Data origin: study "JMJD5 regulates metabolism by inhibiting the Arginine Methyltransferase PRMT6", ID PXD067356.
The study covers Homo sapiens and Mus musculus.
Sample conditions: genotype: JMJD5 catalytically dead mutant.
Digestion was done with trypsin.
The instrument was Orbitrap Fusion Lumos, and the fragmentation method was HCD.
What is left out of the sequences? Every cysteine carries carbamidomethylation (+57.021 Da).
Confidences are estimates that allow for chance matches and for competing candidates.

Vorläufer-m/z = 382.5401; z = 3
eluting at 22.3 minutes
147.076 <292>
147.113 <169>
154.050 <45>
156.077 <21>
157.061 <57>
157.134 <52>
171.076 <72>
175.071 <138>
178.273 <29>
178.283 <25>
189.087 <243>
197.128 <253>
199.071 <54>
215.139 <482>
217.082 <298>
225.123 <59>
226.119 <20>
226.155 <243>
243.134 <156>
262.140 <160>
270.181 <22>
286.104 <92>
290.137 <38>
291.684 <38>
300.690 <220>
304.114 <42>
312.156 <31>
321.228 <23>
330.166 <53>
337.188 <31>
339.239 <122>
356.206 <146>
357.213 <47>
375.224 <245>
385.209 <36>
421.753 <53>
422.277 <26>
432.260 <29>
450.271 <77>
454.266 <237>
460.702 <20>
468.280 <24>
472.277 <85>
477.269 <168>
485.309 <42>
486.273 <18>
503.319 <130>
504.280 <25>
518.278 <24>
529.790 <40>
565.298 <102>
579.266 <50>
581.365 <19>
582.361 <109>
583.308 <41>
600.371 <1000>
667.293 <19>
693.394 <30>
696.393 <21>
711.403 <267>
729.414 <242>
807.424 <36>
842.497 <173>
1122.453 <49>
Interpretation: SSEIEPKLDK
Estimated probability: 99%
Molecular formula: C49H84N12O19 | Share of listed intensity explained: 82% | Bonds covered: 9 of 9 | Protein: Terminal uridylyltransferase 4 (TUT4, Q5TAX3) | Residues: 805-814 | Protein's organism: Homo sapiens
Marked peaks:
ion	m/z
y1	147.113
y2	262.140
y3	375.224
y4	503.319
y5	600.371
y5++	300.690
y6	729.414
y7	842.497
y7++	421.753
y8++	486.273
y9++	529.790
b2	175.071
b3	304.114
y3-H2O	357.213
y4-H2O	485.309
y5-H2O	582.361
y5-H2O++	291.684
y6-H2O	711.403
y6-H2O++	356.206
y8-H2O++	477.269
b2-H2O	157.061
b3-H2O	286.104
a2	147.076
int SE-CO	189.087
int SE-H2O	199.071
int EI-CO	215.139
int SE	217.082
int EI-H2O	225.123
int PK	226.155
int EI	243.134
int SEI-H2O	312.156
int SEI	330.166
int PKL	339.239
int PKLD	454.266
int IEPK	468.280